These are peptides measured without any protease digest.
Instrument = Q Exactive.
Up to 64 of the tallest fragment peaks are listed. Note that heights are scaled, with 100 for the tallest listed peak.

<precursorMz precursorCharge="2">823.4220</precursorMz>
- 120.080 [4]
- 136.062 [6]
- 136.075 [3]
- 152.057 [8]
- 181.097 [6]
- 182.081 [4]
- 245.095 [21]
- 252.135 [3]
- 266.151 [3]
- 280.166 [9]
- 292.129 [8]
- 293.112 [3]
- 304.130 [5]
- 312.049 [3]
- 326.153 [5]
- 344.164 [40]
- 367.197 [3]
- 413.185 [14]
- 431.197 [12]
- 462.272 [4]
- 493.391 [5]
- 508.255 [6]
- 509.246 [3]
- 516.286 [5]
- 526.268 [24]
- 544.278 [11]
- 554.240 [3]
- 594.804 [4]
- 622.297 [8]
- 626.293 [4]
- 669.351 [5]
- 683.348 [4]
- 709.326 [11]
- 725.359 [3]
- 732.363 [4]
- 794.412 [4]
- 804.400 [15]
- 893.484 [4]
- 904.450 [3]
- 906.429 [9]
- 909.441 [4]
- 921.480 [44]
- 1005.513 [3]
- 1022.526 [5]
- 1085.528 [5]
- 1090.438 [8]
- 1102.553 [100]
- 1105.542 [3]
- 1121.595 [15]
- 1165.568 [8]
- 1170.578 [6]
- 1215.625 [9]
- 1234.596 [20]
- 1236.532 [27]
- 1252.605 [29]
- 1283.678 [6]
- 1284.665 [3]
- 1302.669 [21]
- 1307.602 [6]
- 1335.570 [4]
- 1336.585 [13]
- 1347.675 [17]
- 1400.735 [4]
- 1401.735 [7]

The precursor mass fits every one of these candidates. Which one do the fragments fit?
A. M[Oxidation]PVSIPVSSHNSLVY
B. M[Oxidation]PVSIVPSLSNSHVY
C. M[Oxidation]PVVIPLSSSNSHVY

M[Oxidation]PVSIPVSSHNSLVY, choice A. Matches among the b and y ions: 16 for A, 11 for B and 6 for C.

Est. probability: 99%
Assignments: 136.075 [imm Y], 181.097 [b2-CH4SO], 182.081 [y1], 245.095 [b2], 280.166 [b3-CH4SO], 326.153 [b3-H2O], 344.164 [b3], 367.197 [b4-CH4SO], 413.185 [b4-H2O], 431.197 [b4], 508.255 [int PVSSH], 516.286 [a5], 526.268 [b10++], 544.278 [b5], 622.297 [int PVSSHN], 683.348 [b13++], 732.363 [y6], 906.429 [y8], 1005.513 [y9], 1085.528 [y10-NH3], 1102.553 [y10], 1165.568 [b11], 1215.625 [y11], 1234.596 [b12-H2O], 1252.605 [b12], 1284.665 [y12-H2O], 1302.669 [y12], 1347.675 [b13-H2O], 1401.735 [y13]